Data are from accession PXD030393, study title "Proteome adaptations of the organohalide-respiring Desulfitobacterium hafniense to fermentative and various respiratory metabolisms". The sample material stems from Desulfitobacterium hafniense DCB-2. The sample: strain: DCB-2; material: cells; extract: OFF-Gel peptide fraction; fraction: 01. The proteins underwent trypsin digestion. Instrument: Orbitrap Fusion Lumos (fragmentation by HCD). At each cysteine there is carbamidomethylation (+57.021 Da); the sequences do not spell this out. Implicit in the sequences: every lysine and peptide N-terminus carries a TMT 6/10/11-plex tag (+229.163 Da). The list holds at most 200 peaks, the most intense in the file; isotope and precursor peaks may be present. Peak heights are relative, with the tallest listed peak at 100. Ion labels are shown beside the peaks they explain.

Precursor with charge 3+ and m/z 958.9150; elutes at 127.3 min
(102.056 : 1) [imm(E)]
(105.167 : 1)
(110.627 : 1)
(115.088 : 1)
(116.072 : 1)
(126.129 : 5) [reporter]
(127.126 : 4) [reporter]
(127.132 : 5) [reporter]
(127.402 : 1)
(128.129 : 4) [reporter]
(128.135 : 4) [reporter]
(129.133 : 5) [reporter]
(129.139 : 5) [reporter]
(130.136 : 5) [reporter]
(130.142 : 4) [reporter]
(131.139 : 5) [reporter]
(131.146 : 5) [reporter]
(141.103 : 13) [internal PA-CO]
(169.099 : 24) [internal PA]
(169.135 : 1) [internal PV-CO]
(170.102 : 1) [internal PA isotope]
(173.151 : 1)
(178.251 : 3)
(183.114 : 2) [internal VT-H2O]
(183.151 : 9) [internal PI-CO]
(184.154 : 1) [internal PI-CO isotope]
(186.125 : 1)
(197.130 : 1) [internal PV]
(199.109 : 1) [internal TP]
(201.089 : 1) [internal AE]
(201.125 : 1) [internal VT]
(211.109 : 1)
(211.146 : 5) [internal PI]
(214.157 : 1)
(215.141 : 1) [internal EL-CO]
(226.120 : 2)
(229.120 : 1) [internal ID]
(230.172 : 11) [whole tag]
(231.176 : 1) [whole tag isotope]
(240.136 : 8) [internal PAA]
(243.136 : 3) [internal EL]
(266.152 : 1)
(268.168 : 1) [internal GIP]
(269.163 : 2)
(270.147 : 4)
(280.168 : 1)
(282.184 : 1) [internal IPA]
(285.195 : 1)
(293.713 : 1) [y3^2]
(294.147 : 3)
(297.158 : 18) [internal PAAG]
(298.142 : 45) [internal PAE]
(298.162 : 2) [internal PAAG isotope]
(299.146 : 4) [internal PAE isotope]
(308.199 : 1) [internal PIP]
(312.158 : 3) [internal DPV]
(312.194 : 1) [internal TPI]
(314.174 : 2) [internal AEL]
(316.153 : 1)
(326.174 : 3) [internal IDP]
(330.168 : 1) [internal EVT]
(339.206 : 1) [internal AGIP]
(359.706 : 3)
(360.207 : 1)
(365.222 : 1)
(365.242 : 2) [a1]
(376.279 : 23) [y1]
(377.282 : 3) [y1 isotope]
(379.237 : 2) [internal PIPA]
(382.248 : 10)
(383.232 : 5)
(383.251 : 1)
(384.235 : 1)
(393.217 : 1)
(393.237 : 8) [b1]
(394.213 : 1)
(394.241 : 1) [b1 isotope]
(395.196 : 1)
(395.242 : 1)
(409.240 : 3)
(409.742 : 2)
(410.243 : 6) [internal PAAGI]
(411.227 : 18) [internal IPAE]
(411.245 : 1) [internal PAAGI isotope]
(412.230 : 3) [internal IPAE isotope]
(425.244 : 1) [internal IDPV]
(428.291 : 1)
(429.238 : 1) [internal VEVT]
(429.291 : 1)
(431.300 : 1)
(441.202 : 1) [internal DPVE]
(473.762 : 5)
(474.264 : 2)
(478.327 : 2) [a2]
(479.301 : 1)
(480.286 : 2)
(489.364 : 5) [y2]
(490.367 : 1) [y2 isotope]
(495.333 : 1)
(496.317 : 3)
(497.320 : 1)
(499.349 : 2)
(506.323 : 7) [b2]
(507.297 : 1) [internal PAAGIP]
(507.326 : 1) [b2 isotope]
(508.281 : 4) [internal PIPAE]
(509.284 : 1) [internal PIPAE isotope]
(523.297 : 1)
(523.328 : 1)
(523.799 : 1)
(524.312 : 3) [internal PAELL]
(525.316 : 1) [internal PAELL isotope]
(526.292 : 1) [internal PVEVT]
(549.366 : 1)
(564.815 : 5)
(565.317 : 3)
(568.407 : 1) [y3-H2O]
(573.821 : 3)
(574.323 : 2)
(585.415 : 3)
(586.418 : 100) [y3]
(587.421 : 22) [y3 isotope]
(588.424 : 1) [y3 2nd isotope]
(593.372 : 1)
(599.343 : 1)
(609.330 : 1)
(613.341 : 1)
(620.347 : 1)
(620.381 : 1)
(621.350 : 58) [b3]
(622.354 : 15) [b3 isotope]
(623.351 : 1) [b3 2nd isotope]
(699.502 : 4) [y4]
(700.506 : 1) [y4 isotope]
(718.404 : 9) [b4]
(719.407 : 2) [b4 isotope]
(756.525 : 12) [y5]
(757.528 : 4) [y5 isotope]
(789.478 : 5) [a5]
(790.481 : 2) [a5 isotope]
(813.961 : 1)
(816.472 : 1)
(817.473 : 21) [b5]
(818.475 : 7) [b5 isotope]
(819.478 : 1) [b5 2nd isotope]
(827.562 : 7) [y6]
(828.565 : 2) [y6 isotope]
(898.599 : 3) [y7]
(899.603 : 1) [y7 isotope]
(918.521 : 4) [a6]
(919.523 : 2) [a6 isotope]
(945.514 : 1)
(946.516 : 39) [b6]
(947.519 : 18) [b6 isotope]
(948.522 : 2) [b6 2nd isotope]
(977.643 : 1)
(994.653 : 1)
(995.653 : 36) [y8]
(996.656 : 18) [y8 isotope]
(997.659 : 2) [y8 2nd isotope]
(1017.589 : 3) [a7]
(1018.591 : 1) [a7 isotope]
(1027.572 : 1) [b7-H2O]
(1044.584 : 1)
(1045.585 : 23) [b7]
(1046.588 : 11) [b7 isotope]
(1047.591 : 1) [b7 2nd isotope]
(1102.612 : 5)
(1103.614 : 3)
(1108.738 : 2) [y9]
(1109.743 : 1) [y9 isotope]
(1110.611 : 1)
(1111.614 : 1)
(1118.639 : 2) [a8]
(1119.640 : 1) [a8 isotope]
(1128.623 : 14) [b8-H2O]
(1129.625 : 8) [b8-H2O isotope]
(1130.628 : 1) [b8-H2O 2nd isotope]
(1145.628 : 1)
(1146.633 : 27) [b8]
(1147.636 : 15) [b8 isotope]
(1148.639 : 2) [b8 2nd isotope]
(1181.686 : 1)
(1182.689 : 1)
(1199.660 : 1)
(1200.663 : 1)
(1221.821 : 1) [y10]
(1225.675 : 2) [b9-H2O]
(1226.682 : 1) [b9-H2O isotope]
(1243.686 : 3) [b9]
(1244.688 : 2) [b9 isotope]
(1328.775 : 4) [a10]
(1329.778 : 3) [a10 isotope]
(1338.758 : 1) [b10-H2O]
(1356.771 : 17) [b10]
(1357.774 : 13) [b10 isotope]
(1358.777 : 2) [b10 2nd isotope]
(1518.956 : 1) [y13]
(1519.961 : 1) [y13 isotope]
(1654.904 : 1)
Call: YIDPVEVTPIPAELLPAAGIPLK (confidence 0.99)
Chemical formula: C131[13C]8H226N26[15N]2O36
Monoisotopic mass: 2873.6924 Da
Mass error: +10.7 ppm
Matched intensity: 88%
Bond coverage: 20 of 22
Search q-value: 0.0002
From protein: Putative cell wall binding repeat 2-containing protein (Dhaf_4506, B8FWK9)
Residues: 201-223
Protein's organism: Desulfitobacterium hafniense
Measured neutral mass: 2873.723 Da